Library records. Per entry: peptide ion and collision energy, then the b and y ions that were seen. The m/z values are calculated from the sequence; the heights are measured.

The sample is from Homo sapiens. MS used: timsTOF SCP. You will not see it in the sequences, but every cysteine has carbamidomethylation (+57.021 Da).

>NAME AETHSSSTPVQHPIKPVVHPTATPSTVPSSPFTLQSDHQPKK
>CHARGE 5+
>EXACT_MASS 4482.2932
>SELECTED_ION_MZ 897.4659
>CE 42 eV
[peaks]
302.135 = 33 <b3>
372.261 = 35 <y3>
500.319 = 52 <y4>
526.226 = 57 <b5>
631.792 = 71 <b12 2+>
637.378 = 41 <y5>
849.434 = 53 <b16 2+>
898.471 = 100 <y16 2+>
967.496 = 7 <y8>
1080.580 = 39 <y9>
1125.517 = 38 <b11>
1472.713 = 7 <b14>

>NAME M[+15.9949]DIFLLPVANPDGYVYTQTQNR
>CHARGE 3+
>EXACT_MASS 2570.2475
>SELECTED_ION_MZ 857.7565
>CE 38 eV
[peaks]
289.162 = 28 <y2>
376.154 = 47 <b3>
417.220 = 52 <y3>
455.723 = 67 <y7 2+>
518.268 = 64 <y4>
523.222 = 69 <b4>
636.306 = 78 <b5>
646.327 = 26 <y5>
721.339 = 86 <y12 2+>
747.374 = 66 <y6>
749.390 = 57 <b6>
778.360 = 47 <y13 2+>
910.438 = 100 <y7>
911.940 = 91 <y16 2+>
945.511 = 30 <b8>
968.482 = 49 <y17 2+>
1009.506 = 29 <y8>
1016.549 = 19 <b9>
1130.591 = 40 <b10>

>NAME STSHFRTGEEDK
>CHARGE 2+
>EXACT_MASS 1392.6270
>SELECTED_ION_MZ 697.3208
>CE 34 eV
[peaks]
262.140 = 100 <y2>
391.182 = 92 <y3>
577.246 = 63 <y5>
716.347 = 11 <b6>
817.395 = 73 <b7>
834.395 = 51 <y7>
1132.502 = 86 <b10>

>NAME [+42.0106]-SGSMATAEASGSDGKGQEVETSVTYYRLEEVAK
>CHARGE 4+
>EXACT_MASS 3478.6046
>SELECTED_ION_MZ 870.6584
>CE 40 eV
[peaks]
274.103 = 99 <b3>
405.144 = 84 <b4>
446.261 = 100 <y4>
476.181 = 77 <b5>
636.335 = 62 <y10 2+>
729.385 = 71 <y12 2+>
779.909 = 92 <y13 2+>

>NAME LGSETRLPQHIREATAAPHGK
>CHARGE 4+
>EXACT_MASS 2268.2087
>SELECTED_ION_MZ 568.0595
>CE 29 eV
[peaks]
219.627 = 72 <y4 2+>
341.193 = 100 <y3>
387.187 = 66 <b4>
438.246 = 77 <y4>
509.283 = 46 <y5>
519.278 = 84 <y10 2+>
575.820 = 60 <y11 2+>
681.368 = 26 <y7>
756.905 = 18 <y14 2+>
813.447 = 78 <y15 2+>
880.974 = 53 <b16 2+>

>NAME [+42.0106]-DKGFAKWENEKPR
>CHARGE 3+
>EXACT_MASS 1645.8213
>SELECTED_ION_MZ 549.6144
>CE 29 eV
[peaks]
286.140 = 60 <b2>
400.267 = 100 <y3>
479.741 = 100 <y7 2+>
502.745 = 31 <b8 2+>
529.309 = 80 <y4>
681.352 = 89 <y11 2+>
688.336 = 41 <b11 2+>
745.399 = 56 <y12 2+>
1004.484 = 74 <b8>

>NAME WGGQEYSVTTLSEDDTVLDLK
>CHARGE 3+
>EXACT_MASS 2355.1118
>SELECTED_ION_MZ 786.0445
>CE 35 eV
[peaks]
260.197 = 64 <y2>
488.308 = 81 <y4>
558.231 = 100 <b5>
587.376 = 56 <y5>
688.424 = 33 <y6>
721.294 = 46 <b6>
803.451 = 72 <y7>
918.478 = 45 <y8>
1134.552 = 60 <y10>

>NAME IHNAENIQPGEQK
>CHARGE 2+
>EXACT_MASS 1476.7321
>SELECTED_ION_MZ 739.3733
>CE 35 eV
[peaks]
251.150 = 69 <b2>
275.171 = 8 <y2>
365.193 = 46 <b3>
404.214 = 38 <y3>
436.230 = 54 <b4>
461.235 = 30 <y4>
558.288 = 100 <y5>
565.273 = 33 <b5>
679.316 = 25 <b6>
686.347 = 45 <y6>
792.400 = 27 <b7>
799.431 = 27 <y7>
913.474 = 24 <y8>
920.458 = 30 <b8>
1042.516 = 15 <y9>
1074.533 = 8 <b10>
1113.553 = 37 <y10>
1203.575 = 21 <b11>
1227.596 = 54 <y11>

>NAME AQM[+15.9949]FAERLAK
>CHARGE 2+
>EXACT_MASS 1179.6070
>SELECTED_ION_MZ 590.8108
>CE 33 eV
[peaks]
347.138 = 83 <b3>
487.335 = 80 <y4>
616.378 = 55 <y5>
687.415 = 100 <y6>
834.483 = 100 <y7>
963.472 = 44 <b8>
981.519 = 100 <y8>

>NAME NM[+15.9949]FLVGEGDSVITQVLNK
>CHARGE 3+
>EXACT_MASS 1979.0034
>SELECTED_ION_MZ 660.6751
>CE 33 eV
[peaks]
261.156 = 72 <y2>
262.086 = 66 <b2>
374.240 = 92 <y3>
409.154 = 42 <b3>
473.308 = 64 <y4>
522.238 = 55 <b4>
601.367 = 82 <y5>
621.307 = 90 <b5>
702.414 = 79 <y6>
807.371 = 46 <b7>
815.499 = 58 <y7>
914.567 = 34 <y8>
979.419 = 57 <b9>
1001.599 = 51 <y9>
1066.451 = 100 <b10>

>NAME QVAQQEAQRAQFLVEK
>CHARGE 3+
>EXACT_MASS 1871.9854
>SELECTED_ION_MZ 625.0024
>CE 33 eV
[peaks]
228.134 = 21 <b2>
276.155 = 41 <y2>
299.171 = 21 <b3>
375.224 = 25 <y3>
427.230 = 19 <b4>
488.308 = 16 <y4>
495.790 = 31 <y8 2+>
520.268 = 31 <b9 2+>
555.289 = 19 <b5>
555.786 = 52 <b10 2+>
559.819 = 9 <y9 2+>
595.338 = 58 <y10 2+>
619.815 = 15 <b11 2+>
635.376 = 9 <y5>
659.859 = 94 <y11 2+>
684.331 = 28 <b6>
693.350 = 25 <b12 2+>
723.889 = 100 <y12 2+>
763.435 = 6 <y6>
787.918 = 60 <y13 2+>
823.436 = 89 <y14 2+>
834.472 = 12 <y7>
863.947 = 16 <b15 2+>
872.971 = 19 <y15 2+>
1189.669 = 9 <y10>

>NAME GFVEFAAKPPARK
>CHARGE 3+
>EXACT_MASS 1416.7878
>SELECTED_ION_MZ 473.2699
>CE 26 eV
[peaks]
374.251 = 27 <y3>
384.248 = 59 <y7 2+>
419.767 = 57 <y8 2+>
433.208 = 5 <b4>
471.304 = 63 <y4>
474.253 = 37 <b9 2+>
493.301 = 86 <y9 2+>
557.822 = 56 <y10 2+>
568.357 = 67 <y5>
580.277 = 42 <b5>
607.356 = 100 <y11 2+>
696.452 = 40 <y6>
767.489 = 20 <y7>
838.526 = 30 <y8>
985.594 = 10 <y9>

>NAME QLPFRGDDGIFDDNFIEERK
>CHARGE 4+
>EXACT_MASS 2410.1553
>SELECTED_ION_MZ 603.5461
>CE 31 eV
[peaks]
242.150 = 44 <b2>
337.695 = 52 <y5 2+>
411.229 = 57 <y6 2+>
432.257 = 48 <y3>
525.764 = 47 <y8 2+>
561.299 = 100 <y4>
583.278 = 35 <y9 2+>
656.812 = 87 <y10 2+>
674.383 = 52 <y5>
795.863 = 41 <b14 2+>
799.378 = 32 <y13 2+>
821.452 = 27 <y6>
935.495 = 26 <y7>
986.469 = 41 <b9>
1050.521 = 24 <y8>
1165.548 = 18 <y9>
1312.617 = 29 <y10>